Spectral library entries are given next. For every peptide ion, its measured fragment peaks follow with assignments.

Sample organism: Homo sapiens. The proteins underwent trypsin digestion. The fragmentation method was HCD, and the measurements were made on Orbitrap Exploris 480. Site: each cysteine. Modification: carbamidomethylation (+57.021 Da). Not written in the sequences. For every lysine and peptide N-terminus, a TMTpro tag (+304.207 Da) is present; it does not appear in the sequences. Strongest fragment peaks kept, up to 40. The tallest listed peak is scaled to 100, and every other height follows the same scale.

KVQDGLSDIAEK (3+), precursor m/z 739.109
110.07 10
173.15 14
230.17 100
305.21 40 whole tag
361.20 9
369.26 17 b1^2
388.29 20
433.27 10
451.32 62 y1
482.83 10 b3^2
540.34 50 b4^2
568.85 18 b5^2
580.36 38 y2
582.40 20
611.39 19
625.39 20 b6^2
651.40 63 y3
681.47 9
682.47 9
726.42 70 b8^2
764.48 34 y4
782.96 10 b9^2
879.51 12 y5
923.55 14
924.55 29
966.54 19 y6
1029.60 9
1030.10 17
1030.60 33
1079.68 14 b4
1095.66 10
1136.65 19 y8
1295.71 15
1296.72 25
1297.72 27
1319.79 9 b7-NH3
1320.79 12 b7-NH3 isotope
1451.84 12 b8
1903.06 11
1905.07 29
Estimated probability: 0.99

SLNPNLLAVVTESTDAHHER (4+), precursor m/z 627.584
110.07 92 immonium H
120.08 14
136.08 16
143.12 15 int AV-CO
159.09 17
167.08 12
171.11 15 int AV
171.15 10
175.12 34 y1
184.11 10 int NP-CO
185.13 13 int LA
212.10 42 int NP
230.17 8
280.17 17
305.21 9 whole tag
325.19 8 int LNP
392.25 20 b1
393.23 10
407.22 9
422.72 16
441.22 14 y3
451.32 15
472.28 12
505.33 23 b2
578.28 10 y4
580.31 8
591.38 9 a3
591.76 11 y10^2
619.37 100 b3
649.32 25 y5
679.38 9
707.37 26
764.34 9 y6
780.42 13
830.47 17 b5
865.39 10 y7
952.42 25 y8
1081.47 14 y9
1182.51 30 y10
1281.58 12 y11
Estimated probability: 0.99

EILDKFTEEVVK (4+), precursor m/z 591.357
120.08 61 immonium F
136.08 7
194.65 6
201.12 7 int LD-CO
203.10 6 int TE-CO
213.09 5 int TE-H2O
229.12 12 int LD
230.17 24
231.10 12 int TE
231.11 10
241.08 6 int EE-H2O
259.09 9 int EE
275.70 6 y2^2
305.21 29 whole tag
360.14 6 int TEE
388.29 28
434.26 39 b1
450.32 6
451.32 100 y1
534.33 7
547.34 61 b2
550.39 89 y2
564.33 5
603.88 12
604.38 95 b5^2
649.46 16 y3
660.43 13 b3
663.42 7
663.92 14
677.91 30 b6^2
719.43 17 b7-H2O^2
728.44 10 b7^2
775.45 24 b4
778.44 9
778.50 7 y4
792.48 5
792.96 18 b8^2
843.48 8 y9-NH3^2
857.48 22 b9^2
1052.64 6
Estimated probability: 0.99

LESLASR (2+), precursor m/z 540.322
110.07 18
112.09 10 immonium R-NH3
115.09 5
116.07 6
120.08 7
143.12 5
153.10 31
158.09 13 y1-NH3
175.12 48 y1
201.11 31
229.10 16
230.17 23
245.12 10 y2-NH3
260.11 5
288.20 22
305.21 17 whole tag
316.16 6 y3-NH3
357.16 7
390.30 6 a1
418.30 11 b1
434.26 13
451.32 42
533.30 20 y5
547.34 10 b2
564.40 8
616.36 7 b3-H2O
621.42 15
634.37 18 b3
722.47 16
747.46 9 b4
833.51 5
850.47 8
905.49 7
906.50 11
907.50 25
922.51 28
923.51 39
924.52 100
952.51 5
953.52 6
Estimated probability: 0.98

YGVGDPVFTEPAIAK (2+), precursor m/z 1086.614
136.08 21 immonium Y
155.08 47
169.13 8
185.09 13
197.13 7
229.09 8
230.17 36
240.17 20
305.21 22 whole tag
318.14 13
368.16 9
384.22 8
420.24 25
440.28 16 a1
451.32 38 y1
468.28 31 b1
489.75 9
498.26 56
522.36 39 y2
525.30 25 b2
533.33 28
547.79 34
596.37 14 a3
624.37 23 b3
635.44 16 y3
668.39 8
681.39 11 b4
696.39 55
767.43 44
796.42 100 b5
803.53 62 y5
881.47 35
967.52 8
992.54 18 b7
995.51 70
1066.59 9
1094.58 56
1180.69 8 y8
1207.66 24
1376.81 9 y10
Estimated probability: 0.99